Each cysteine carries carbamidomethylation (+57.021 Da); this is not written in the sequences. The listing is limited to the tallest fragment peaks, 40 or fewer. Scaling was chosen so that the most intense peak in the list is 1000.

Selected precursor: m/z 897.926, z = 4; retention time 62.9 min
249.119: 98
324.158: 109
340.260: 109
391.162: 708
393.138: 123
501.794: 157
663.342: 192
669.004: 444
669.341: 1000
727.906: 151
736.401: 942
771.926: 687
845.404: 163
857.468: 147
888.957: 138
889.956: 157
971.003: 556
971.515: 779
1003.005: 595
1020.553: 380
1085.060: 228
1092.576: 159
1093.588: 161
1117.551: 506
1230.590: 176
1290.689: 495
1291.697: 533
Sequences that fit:
  NDYSYWLSTPEPMPMSM(ox)APISGDNIRPFISR - possible
Precursor neutral mass: 3587.675 Da
Matched peaks:
| m/z | ion |
|---|---|
| 393.138 | b3 |
| 501.794 | y8²⁺ |
| 669.004 | y18³⁺ |
| 669.341 | y18³⁺ isotope |
| 736.401 | y13²⁺ |
| 771.926 | y14²⁺ |
| 888.957 | y16²⁺ |
| 971.003 | y18-CH4SO²⁺ |
| 1003.005 | y18²⁺ |

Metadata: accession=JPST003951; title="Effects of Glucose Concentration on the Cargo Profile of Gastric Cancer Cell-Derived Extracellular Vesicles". Sample from Mus musculus. The study asks how glucose availability shapes the cargo of extracellular vesicles released by gastric cancer cells. GAN-KP mouse gastric cancer cells were cultured in normal glucose, high glucose or long-term high glucose (a model of chronic diabetes), and EVs from the conditioned media were profiled by proteomics and transcriptomics. Sample details: strain: GAN-KP gastric cancer cells; material: extracellular vesicles from conditioned medium. Protease for the digest: trypsin. Tandem mass spectra were obtained on Q Exactive.